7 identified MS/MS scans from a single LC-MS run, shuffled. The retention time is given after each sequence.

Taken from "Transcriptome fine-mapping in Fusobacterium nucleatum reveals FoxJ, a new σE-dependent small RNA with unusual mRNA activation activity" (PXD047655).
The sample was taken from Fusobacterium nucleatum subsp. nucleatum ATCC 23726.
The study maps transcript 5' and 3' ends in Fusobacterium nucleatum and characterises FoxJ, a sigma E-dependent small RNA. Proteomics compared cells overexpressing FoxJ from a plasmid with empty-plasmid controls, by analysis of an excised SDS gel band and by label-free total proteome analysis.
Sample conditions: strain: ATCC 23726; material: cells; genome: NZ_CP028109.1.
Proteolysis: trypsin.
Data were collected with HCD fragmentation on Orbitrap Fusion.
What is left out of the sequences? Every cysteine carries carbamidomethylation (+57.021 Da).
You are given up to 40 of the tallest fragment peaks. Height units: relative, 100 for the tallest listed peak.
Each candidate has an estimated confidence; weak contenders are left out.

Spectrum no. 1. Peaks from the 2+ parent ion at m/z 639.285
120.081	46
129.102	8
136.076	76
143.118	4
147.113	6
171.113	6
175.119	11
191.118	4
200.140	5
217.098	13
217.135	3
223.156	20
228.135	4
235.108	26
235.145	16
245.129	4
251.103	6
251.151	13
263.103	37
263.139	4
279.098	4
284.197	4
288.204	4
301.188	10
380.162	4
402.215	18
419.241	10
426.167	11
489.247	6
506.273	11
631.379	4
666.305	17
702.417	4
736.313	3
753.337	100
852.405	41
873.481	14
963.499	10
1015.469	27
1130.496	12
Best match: FDYVSCSPFR (0.99)
Annotation:
* 753.337 = y6
* 136.076 = immonium Y
* 120.081 = immonium F
* 852.405 = y7
* 263.103 = b2
* 1015.469 = y8
* 235.108 = a2
* 402.215 = y3-NH3
* 666.305 = y5
* 235.145 = int(YV-CO)
* 1130.496 = y9
* 175.119 = y1
* 506.273 = y4
* 426.167 = b3
* 419.241 = y3
* 489.247 = y4-NH3
* 251.103 = int(DY-CO)
* 279.098 = int(DY)
* 263.139 = int(YV)
* 245.129 = int(PF)
* 736.313 = y6-NH3
* 217.135 = int(PF-CO)
tR = 81.0 min

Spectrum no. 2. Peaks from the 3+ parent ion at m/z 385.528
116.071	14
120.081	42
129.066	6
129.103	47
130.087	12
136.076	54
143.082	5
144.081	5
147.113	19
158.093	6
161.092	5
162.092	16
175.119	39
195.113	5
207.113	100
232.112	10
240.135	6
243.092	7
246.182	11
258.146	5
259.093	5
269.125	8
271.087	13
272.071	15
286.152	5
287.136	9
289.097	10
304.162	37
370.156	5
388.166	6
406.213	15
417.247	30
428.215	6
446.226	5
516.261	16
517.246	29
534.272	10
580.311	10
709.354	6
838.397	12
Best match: STKEEYIER (0.99)
Annotation:
* 136.076 = immonium Y
* 175.119 = y1
* 304.162 = y2
* 417.247 = y3
* 838.397 = y6
* 580.311 = y4
* 534.272 = y8(2+)
* 287.136 = y2-NH3
* 709.354 = y5
* 158.093 = y1-NH3
* 428.215 = b4-H2O
* 286.152 = y2-H2O
* 446.226 = b4
* 161.092 = a2
tR = 33.6 min

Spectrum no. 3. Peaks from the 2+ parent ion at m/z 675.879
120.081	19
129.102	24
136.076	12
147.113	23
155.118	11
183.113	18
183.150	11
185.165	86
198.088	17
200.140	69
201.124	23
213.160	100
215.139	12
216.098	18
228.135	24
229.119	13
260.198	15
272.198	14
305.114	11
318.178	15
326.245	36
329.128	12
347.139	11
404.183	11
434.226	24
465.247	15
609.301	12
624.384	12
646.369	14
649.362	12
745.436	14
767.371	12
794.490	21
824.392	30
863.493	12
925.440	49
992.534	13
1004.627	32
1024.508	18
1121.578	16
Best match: QSMPLGLGHAVLK (0.90)
Annotation:
* 1004.627 = y10
* 129.102 = y1-H2O
* 147.113 = y1
* 794.490 = y8
* 216.098 = b2
* 198.088 = b2-H2O
* 260.198 = y2
* 767.371 = b8-NH3
* 329.128 = b3-H2O
* 624.384 = y6
* 347.139 = b3
Probable second peptide in the scan: VILVTGGTGSFGNK/2 at m/z 675.38, with b2 213.160, y3 318.178, b3 326.245, y4 465.247, y6 609.301, y9 824.392, y10 925.440, y11 1024.508
tR = 76.0 min

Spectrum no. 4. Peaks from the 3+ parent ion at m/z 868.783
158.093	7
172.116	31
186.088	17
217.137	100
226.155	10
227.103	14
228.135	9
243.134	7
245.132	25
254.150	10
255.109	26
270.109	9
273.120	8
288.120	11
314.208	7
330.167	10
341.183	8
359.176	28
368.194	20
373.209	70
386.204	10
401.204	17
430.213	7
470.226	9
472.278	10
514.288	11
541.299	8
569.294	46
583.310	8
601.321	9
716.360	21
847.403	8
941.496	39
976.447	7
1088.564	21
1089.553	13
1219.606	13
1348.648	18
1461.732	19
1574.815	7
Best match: MINASLIASEIIEMFPKDEVPEK (0.99)
Annotation:
* 217.137 = a2
* 373.209 = y3
* 569.294 = int(PKDEV)
* 941.496 = y8
* 359.176 = b3
* 255.109 = int(NAS-H2O)
* 245.132 = b2
* 1088.564 = y9
* 1461.732 = y12
* 1348.648 = y11
* 401.204 = int(IASE)
* 186.088 = int(NA)
* 227.103 = int(PE)
* 1219.606 = y10
* 288.120 = int(ASE)
* 226.155 = int(PK)
* 386.204 = int(INAS)
* 472.278 = y4
* 330.167 = int(SEI)
* 228.135 = int(IN)
* 601.321 = y5
* 470.226 = int(PKDE)
* 270.109 = int(ASE-H2O)
* 341.183 = int(PKD)
* 273.120 = int(NAS)
* 583.310 = y5-H2O
* 158.093 = int(NA-CO)
* 1574.815 = y13
* 314.208 = int(SLI)
* 430.213 = b4
* 243.134 = int(EI)
tR = 132.2 min

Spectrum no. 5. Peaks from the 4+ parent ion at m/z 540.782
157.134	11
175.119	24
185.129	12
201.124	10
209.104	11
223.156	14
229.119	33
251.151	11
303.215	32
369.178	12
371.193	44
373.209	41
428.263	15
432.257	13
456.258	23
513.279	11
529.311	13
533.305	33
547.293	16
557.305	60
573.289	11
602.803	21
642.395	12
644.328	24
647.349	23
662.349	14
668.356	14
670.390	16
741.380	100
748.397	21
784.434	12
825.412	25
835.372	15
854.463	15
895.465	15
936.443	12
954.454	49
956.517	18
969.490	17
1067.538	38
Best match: ERGITINTAHIEYETEKR (0.99)
Annotation:
* 741.380 = b13-NH3(2+)
* 557.305 = b5
* 954.454 = y7
* 1067.538 = y8
* 533.305 = y4
* 303.215 = y2
* 825.412 = y6
* 175.119 = y1
* 456.258 = b4
* 602.803 = y9(2+)
* 956.517 = b9
* 547.293 = b10(2+)
* 670.390 = b6
* 428.263 = a4
* 668.356 = b12(2+)
* 662.349 = y5
* 223.156 = int(HI-CO)
* 529.311 = a5
* 432.257 = y3
* 784.434 = b7
* 642.395 = a6
* 936.443 = y7-H2O
* 251.151 = int(HI)
* 209.104 = int(AH)
tR = 60.8 min

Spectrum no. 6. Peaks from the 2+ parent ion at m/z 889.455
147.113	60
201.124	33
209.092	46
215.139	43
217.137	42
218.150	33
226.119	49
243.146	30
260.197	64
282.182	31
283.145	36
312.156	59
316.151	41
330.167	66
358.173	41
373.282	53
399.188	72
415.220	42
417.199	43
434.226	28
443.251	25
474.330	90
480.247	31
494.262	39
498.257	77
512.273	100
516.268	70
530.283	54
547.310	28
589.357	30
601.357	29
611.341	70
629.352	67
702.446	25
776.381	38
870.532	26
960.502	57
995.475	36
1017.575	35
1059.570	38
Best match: NKDFDVVAINDLTDAK (0.99)
Annotation:
* 330.167 = int(DLT)
* 147.113 = y1
* 312.156 = int(DLT-H2O)
* 960.502 = y9
* 530.283 = y10(2+)
* 226.119 = b2-NH3
* 417.199 = y4-NH3
* 316.151 = y3-NH3
* 358.173 = b3
* 1059.570 = y10
* 776.381 = y7
* 201.124 = y2-NH3
* 218.150 = y2
* 243.146 = b2
* 434.226 = y4
* 547.310 = y5
tR = 88.2 min

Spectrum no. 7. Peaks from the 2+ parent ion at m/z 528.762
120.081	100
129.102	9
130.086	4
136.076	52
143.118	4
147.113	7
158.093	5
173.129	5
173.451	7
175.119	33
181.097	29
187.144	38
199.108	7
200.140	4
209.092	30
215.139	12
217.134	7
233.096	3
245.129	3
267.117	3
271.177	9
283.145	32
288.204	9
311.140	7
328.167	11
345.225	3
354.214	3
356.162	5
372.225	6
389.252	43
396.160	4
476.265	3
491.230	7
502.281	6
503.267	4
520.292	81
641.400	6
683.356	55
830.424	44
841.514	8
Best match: EPFYMTIR (0.99)
Annotation:
* 120.081 = immonium F
* 520.292 = y4
* 683.356 = y5
* 136.076 = immonium Y
* 830.424 = y6
* 389.252 = y3
* 187.144 = int(TI-CO)
* 175.119 = y1
* 283.145 = int(FY-CO)
* 209.092 = b2-H2O
* 215.139 = int(TI)
* 288.204 = y2
* 271.177 = y2-NH3
* 311.140 = int(FY)
* 217.134 = int(PF-CO)
* 199.108 = a2
* 502.281 = y4-H2O
* 372.225 = y3-NH3
* 356.162 = b3-H2O
* 158.093 = y1-NH3
* 503.267 = y4-NH3
* 396.160 = int(YMT)
* 233.096 = int(MT)
* 245.129 = int(PF)
tR = 86.0 min